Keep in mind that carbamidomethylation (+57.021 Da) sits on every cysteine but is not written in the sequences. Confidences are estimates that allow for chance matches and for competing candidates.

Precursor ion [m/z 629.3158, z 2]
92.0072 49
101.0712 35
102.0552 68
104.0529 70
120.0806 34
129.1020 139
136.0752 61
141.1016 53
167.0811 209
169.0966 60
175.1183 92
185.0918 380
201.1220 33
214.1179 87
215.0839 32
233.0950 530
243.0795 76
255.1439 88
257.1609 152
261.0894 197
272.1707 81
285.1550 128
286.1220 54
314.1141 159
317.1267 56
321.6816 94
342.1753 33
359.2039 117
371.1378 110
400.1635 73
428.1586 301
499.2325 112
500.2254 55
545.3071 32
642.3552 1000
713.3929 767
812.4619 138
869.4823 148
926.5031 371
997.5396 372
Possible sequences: {"EMAGGVAPSVSPR": 0.99}
Modified residues: none; Formula: C52H88N16O18S; Calculated mass: 1256.6183 Da; Explained intensity: 88%; Cleavages seen: 10 of 12; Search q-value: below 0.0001
Explained peaks: y6 = 642.3552, y7 = 713.3929, a2 = 233.0950, internal PS = 185.0918, y11 = 997.5396, y10 = 926.5031, b5-H2O = 428.1586, internal PS-H2O = 167.0811, b2 = 261.0894, b3-H2O = 314.1141, y9 = 869.4823, y8 = 812.4619, internal AGGV = 285.1550, y3 = 359.2039, b4-H2O = 371.1378, y6^2 = 321.6816, y1 = 175.1183, y2-NH3 = 255.1439, internal GGV = 214.1179, y2 = 272.1707, b2-H2O = 243.0795, imm(M) = 104.0529, a1 = 102.0552, internal AP = 169.0966, internal MAGG = 317.1267, internal AP-CO = 141.1016, y3-NH3 = 342.1753, y5 = 545.3071

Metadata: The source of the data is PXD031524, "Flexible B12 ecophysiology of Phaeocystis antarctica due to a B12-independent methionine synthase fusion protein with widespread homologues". Organism of origin: Phaeocystis antarctica. Protein digestion was performed with trypsin. Instrument for these spectra: Q Exactive.